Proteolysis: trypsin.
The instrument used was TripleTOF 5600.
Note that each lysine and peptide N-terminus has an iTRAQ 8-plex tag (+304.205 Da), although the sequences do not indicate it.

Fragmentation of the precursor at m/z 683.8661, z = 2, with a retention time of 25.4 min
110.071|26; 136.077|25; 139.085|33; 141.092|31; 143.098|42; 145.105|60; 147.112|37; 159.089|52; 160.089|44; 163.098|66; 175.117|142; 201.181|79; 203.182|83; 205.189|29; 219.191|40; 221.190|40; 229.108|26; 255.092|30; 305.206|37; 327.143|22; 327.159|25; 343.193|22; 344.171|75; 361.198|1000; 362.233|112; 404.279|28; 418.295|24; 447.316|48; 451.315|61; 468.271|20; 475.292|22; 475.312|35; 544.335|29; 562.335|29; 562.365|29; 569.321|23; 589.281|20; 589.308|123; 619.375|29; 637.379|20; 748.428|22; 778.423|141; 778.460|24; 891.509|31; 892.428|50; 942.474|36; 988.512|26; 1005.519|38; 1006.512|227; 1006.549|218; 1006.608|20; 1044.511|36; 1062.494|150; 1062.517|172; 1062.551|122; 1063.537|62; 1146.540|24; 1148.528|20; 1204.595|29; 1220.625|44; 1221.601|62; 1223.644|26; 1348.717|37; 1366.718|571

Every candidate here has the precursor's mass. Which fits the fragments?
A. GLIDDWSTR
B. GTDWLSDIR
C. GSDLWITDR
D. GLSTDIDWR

The peptide is GLSTDIDWR (D). How many b and y ions match? 5 for A, 3 for B, 3 for C and 10 for D.

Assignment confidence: very strong
Peak assignments: 175.117: y1 | 361.198: y2 | 589.308: y4 | 892.428: y7 | 1005.519: y8 | 362.233: b1 | 475.312: b2 | 778.423: b5 | 891.509: b6 | 1006.549: b7 | 344.171: y2-NH3 | 544.335: b3-H2O | 988.512: b7-H2O | 447.316: a2 | 1366.718: precursor | 159.089: imm W